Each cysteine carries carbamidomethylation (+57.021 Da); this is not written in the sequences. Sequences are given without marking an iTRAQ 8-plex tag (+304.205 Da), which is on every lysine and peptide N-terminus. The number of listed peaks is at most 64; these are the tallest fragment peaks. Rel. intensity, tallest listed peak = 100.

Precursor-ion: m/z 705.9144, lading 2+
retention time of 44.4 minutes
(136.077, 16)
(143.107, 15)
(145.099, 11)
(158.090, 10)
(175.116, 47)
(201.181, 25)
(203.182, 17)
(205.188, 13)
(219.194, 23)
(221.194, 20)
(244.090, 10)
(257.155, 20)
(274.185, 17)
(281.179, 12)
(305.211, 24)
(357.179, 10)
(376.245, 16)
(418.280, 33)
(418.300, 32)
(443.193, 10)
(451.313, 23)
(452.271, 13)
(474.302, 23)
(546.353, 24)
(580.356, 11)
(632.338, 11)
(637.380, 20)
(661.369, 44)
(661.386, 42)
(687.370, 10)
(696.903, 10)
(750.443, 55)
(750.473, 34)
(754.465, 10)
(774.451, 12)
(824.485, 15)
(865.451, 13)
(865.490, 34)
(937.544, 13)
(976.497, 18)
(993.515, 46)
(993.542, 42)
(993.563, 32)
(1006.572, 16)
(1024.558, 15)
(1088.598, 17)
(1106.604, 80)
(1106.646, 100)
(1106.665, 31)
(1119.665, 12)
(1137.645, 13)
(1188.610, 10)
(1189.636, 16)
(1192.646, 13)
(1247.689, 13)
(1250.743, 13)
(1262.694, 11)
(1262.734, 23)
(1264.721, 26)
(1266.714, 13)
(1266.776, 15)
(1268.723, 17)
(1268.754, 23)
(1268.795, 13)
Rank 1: LQDLYSIVR, 99%
Elemental formula: C57[13C]7H107N16[15N]O18
Explained intensity: 32%
Protein: Thrombospondin-like N-terminal domain-containing protein (COL18A1, A0ABI7ZPG2)
Protein's organism: Felis catus
Measured neutral mass: 1409.814 Da
Interpreted peaks: {"175.12": "y1", "274.19": "y2", "474.30": "y4", "750.44": "y6", "865.49": "y7", "993.54": "y8", "418.30": "b1", "546.35": "b2", "661.39": "b3", "774.45": "b4", "937.54": "b5", "1024.56": "b6", "1137.65": "b7", "158.09": "y1-NH3", "976.50": "y8-NH3", "696.90": "p-H2O 2+", "357.18": "int. QDL", "136.08": "Y immonium", "305.21": "tag ion"}

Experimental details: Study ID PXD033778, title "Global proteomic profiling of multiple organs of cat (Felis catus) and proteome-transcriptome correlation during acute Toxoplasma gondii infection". The specimen is from Felis catus. The protease here was trypsin. MS/MS acquired on TripleTOF 5600.